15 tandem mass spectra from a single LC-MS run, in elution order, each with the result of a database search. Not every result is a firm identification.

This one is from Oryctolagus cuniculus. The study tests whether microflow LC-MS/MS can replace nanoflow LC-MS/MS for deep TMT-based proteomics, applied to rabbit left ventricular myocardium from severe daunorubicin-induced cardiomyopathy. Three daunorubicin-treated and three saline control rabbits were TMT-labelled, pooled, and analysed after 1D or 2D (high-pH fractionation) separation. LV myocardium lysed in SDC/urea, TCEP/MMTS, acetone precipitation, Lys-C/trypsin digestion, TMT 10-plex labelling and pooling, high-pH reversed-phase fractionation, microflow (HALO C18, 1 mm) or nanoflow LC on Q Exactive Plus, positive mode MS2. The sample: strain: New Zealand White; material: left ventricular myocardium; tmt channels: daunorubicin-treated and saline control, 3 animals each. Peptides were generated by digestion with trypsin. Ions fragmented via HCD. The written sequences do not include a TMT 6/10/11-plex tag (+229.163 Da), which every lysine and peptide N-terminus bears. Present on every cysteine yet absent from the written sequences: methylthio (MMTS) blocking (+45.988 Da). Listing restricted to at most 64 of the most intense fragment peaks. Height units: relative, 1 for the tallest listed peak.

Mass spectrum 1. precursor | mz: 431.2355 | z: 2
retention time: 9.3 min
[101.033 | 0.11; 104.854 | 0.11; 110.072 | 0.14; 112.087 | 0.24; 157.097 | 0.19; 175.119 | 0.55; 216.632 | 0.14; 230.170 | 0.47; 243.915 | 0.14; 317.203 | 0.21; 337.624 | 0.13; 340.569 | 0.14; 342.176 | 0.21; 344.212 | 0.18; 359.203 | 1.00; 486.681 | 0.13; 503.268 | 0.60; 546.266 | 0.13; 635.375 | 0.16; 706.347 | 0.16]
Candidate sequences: no reliable match
Neutral mass: 860.456 Da

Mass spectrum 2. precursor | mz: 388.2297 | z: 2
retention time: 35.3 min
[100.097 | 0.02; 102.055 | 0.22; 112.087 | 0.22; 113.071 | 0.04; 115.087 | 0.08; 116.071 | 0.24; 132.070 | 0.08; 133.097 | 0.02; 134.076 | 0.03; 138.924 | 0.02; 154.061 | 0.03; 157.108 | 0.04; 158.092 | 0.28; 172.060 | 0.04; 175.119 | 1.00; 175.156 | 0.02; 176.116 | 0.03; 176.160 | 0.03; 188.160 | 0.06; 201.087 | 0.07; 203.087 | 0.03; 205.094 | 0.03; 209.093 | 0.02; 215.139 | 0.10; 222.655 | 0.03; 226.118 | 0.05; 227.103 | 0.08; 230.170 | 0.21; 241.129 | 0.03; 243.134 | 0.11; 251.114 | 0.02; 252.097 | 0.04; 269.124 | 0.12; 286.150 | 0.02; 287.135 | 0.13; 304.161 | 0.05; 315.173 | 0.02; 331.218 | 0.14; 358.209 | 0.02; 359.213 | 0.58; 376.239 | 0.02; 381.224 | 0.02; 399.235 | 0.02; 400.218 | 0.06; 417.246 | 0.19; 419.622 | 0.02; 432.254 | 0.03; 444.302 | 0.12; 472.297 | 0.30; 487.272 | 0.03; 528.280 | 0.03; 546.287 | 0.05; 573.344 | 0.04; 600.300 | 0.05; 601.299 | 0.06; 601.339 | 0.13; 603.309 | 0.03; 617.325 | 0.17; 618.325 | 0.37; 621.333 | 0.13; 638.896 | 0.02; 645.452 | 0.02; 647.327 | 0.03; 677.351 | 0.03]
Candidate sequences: unassigned
Neutral mass: 774.445 Da

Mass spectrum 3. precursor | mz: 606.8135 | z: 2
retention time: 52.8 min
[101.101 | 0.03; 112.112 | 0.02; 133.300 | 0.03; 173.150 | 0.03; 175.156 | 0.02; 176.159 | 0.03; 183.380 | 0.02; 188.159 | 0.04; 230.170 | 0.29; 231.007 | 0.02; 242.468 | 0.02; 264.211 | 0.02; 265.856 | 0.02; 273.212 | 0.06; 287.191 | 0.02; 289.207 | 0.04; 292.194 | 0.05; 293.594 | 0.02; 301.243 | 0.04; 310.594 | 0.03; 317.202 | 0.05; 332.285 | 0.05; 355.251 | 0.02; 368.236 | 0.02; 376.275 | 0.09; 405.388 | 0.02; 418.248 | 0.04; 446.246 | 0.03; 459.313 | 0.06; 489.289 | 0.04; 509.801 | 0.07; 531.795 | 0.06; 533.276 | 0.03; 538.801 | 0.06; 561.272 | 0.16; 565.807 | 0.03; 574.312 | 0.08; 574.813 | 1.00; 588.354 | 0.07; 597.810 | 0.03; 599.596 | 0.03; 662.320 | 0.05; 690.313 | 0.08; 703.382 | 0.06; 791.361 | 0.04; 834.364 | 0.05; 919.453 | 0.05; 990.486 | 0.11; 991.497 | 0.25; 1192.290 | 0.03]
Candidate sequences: no reliable match
Neutral mass: 1211.612 Da

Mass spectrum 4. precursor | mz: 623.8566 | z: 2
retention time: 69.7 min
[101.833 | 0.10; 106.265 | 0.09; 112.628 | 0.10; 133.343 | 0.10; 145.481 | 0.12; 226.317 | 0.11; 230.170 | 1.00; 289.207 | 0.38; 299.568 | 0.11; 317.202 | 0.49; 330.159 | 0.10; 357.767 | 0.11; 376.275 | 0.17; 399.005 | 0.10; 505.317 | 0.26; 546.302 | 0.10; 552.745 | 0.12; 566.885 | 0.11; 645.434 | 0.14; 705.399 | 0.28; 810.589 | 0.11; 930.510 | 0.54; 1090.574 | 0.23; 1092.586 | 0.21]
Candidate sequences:
1) SPQAEEK (prob. 0.75)
Neutral mass: 1245.699 Da
Ion assignments:
y1	376.275
y2	505.317
y4	705.399
y6	930.510
b1	317.202
a1	289.207
intact tag	230.170

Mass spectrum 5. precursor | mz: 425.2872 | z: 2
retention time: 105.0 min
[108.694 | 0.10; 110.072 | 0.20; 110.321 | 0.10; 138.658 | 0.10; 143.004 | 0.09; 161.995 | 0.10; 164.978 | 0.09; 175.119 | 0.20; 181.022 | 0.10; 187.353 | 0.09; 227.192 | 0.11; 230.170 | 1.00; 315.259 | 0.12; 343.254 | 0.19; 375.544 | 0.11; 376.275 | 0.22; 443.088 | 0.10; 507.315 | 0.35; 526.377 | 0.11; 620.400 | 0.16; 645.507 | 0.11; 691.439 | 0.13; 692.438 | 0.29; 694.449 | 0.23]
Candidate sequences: none found
Neutral mass: 848.560 Da

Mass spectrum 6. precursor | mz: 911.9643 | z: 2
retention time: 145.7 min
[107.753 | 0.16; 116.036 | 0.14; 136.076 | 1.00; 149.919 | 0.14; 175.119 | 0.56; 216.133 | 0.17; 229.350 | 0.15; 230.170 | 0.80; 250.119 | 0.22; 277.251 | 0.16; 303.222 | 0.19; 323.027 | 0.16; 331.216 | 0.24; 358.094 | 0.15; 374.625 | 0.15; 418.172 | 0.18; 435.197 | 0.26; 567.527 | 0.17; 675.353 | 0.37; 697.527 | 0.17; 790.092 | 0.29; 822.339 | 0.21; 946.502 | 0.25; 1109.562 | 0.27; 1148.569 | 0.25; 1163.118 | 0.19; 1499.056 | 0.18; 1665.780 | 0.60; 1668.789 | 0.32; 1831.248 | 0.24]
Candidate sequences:
1) TGGTEITGYYVNYR (prob. 0.90)
Elemental formula: C79[13C]4H124N19[15N]O26
Theoretical neutral mass: 1821.9100 Da
Neutral mass: 1821.914 Da
Order taken from the database: G2-E5, I6-G8, Y10-Y13
Ion assignments:
y1	175.119
y9	1148.569
b1	331.216
b5	675.353
b8	946.502
b9	1109.562
y3-NH3	435.197
a1	303.222
immonium Y	136.076
intact tag	230.170

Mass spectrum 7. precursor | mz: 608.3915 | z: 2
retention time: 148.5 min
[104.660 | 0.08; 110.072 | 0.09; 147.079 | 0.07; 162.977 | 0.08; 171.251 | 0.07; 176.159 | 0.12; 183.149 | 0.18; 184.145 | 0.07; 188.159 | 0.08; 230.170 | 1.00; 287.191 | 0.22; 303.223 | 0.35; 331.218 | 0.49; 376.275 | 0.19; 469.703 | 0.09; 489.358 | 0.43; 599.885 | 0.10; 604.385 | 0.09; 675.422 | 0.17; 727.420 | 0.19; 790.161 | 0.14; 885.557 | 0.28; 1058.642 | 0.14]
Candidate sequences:
1) TPIADLK (prob. 0.90)
Elemental formula: C50[13C]8H100N10[15N]2O15
Theoretical neutral mass: 1214.7640 Da
Neutral mass: 1214.768 Da
Order taken from the database: P2-I3
Ion assignments:
y1	376.275
y2	489.358
y3	604.385
y4	675.422
y6	885.557
b1	331.218
b5	727.420
a1	303.223
intact tag	230.170

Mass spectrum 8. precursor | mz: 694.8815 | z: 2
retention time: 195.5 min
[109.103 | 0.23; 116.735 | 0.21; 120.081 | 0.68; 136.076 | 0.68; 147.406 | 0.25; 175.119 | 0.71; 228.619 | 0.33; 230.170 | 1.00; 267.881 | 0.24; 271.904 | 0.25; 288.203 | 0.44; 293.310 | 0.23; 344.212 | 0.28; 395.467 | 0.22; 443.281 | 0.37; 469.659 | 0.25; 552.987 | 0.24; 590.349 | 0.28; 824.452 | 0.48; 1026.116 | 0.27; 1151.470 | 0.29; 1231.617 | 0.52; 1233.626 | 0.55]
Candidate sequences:
1) NVFSFYLNR (prob. 0.75)
Neutral mass: 1387.748 Da
Ion assignments:
y1	175.119
b1	344.212
b2	443.281
b3	590.349
b5	824.452
immonium F	120.081
immonium Y	136.076
intact tag	230.170

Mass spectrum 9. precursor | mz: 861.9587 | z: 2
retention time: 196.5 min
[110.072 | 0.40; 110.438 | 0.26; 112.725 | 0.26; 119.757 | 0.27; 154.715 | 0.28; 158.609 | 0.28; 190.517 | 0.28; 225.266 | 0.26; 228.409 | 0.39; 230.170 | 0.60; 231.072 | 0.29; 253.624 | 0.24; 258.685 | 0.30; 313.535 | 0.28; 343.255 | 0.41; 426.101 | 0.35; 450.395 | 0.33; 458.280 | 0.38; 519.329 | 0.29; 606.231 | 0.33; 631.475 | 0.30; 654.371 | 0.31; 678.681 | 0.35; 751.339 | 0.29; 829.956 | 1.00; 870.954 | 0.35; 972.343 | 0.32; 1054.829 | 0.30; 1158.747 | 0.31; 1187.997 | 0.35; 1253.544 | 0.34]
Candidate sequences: unidentified
Neutral mass: 1721.903 Da

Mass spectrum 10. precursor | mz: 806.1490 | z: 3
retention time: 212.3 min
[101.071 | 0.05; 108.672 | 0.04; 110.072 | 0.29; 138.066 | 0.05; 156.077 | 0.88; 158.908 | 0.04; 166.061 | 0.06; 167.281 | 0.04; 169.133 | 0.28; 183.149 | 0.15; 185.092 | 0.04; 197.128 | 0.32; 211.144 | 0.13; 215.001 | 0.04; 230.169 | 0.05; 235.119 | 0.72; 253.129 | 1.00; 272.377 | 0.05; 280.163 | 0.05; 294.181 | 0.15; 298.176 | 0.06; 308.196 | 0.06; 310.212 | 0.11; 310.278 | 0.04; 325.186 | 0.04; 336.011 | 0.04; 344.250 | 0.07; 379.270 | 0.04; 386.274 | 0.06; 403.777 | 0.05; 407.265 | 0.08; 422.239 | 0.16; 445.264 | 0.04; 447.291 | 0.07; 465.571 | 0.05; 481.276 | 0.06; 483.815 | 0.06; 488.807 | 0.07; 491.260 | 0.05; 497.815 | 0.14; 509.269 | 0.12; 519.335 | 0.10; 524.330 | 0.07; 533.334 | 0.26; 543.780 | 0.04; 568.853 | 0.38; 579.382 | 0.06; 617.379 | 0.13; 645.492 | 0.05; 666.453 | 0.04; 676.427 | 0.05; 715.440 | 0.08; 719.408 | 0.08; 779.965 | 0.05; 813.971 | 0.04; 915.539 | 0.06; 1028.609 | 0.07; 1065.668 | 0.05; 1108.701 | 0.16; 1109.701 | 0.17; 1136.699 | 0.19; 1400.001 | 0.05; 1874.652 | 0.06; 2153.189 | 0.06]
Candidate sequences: no confident match
Neutral mass: 2415.425 Da

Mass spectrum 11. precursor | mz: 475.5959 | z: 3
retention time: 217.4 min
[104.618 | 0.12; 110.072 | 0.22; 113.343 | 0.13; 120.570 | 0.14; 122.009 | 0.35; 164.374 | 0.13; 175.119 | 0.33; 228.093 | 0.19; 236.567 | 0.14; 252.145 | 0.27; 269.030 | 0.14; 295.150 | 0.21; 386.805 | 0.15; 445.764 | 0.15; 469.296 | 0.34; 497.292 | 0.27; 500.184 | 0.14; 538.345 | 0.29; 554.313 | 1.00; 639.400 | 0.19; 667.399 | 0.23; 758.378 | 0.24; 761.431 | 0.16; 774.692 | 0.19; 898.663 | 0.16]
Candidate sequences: no reliable match
Neutral mass: 1423.766 Da

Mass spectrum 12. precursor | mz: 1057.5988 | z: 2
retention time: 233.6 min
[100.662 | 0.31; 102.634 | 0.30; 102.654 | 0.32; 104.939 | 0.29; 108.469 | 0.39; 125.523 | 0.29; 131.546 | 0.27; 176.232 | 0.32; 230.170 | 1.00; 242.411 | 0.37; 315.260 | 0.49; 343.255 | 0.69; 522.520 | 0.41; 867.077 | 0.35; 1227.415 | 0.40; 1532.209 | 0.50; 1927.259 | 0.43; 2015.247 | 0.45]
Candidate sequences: no reliable match
Neutral mass: 2113.183 Da

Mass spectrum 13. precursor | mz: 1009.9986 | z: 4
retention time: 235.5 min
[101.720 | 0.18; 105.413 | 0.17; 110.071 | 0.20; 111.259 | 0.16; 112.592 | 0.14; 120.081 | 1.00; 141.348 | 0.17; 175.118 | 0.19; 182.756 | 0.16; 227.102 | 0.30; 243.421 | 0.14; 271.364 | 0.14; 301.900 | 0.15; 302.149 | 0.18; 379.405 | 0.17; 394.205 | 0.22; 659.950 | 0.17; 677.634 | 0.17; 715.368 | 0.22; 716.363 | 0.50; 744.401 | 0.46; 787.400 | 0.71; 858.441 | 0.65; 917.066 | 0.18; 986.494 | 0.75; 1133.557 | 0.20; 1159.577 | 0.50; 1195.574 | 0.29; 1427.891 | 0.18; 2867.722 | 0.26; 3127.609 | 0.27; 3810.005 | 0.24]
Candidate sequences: unknown
Neutral mass: 4035.965 Da

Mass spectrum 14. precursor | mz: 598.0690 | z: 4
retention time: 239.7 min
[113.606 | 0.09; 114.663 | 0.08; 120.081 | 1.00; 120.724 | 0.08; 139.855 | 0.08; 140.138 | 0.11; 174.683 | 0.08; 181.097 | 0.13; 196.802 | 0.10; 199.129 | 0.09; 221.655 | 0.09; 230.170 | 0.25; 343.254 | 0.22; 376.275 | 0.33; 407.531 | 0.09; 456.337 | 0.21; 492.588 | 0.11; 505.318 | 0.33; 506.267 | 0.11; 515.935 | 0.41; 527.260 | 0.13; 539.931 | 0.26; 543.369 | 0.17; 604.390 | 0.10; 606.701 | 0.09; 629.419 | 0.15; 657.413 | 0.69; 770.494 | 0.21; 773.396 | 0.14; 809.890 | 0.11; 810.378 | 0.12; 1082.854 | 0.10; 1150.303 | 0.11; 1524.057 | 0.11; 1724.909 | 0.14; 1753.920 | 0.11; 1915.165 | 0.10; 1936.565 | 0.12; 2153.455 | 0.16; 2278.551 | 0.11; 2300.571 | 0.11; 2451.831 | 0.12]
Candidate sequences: none found
Neutral mass: 2388.247 Da

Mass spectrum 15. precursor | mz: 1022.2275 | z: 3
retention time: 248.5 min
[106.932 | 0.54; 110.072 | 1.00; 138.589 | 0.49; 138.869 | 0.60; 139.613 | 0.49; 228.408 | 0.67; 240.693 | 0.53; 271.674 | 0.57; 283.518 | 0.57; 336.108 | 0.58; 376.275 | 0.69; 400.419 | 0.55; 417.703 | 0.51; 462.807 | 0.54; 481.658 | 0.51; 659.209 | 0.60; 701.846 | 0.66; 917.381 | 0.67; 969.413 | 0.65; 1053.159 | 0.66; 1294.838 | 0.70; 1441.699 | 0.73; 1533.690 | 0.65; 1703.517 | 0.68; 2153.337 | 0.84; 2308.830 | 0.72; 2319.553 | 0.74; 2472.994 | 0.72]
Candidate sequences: unassigned
Neutral mass: 3063.661 Da